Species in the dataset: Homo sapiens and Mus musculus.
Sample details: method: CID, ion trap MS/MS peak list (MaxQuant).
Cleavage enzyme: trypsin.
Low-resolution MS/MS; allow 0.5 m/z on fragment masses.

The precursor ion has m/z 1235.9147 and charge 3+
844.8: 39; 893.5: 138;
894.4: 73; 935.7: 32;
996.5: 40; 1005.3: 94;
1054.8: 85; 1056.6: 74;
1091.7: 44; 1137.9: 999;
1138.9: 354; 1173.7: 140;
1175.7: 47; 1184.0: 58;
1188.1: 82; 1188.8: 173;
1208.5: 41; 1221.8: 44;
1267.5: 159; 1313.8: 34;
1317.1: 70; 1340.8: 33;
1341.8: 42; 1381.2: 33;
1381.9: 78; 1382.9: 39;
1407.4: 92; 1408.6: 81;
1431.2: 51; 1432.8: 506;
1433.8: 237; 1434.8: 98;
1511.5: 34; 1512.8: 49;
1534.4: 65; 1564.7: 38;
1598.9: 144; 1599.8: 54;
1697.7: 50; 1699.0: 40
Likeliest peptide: unknown
Neutral mass: 3704.722 Da